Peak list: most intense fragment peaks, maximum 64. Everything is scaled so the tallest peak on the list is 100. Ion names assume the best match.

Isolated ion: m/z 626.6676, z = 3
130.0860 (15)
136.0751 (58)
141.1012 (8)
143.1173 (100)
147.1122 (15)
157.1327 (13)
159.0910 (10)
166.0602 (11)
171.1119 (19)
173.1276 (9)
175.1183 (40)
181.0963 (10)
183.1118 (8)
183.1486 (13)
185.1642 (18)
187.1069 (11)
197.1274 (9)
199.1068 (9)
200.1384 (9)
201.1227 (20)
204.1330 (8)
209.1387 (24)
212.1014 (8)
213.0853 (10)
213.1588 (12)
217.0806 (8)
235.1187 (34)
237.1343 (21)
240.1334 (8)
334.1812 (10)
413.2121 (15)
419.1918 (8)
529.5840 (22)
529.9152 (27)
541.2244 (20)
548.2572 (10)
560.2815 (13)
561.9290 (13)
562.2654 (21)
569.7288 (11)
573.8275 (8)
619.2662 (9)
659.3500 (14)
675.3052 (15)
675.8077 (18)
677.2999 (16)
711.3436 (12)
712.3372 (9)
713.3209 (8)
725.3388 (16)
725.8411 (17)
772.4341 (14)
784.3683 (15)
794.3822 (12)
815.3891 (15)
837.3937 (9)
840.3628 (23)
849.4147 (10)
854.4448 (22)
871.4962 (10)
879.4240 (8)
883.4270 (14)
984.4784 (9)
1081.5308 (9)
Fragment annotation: 147.11 -> y1+, 413.21 -> y3+, 560.28 -> y4+, 659.35 -> y5+, 772.43 -> y6+, 871.50 -> y7+, 854.44 -> y15++, 171.11 -> b1+, 711.34 -> b6+, 879.42 -> b8+, 130.09 -> y1-NH3+, 143.12 -> a1+
Proposed peptide: (cam)-IPGRDDPAQVIVFHEK (0.90)
Formula: C84H132N24O25; Backbone bonds with an ion: 9 of 15; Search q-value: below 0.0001; From protein: Clathrin heavy chain linker core motif domain-containing protein (PTTT1_LOCUS16091, A0A8J9S407); Protein positions: 190-205; Species: Phaeodactylum tricornutum; Neutral mass: 1876.981 Da; Order not shown by the fragments: P2-D6, P7-A8, H14-E15

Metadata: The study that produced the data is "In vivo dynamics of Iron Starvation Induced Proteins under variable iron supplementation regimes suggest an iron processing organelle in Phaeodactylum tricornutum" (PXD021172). The sample was prepared from Phaeodactylum tricornutum. Recorded for this sample: material: cells. Digestion of the proteins employed trypsin. Instrument = Q Exactive Plus.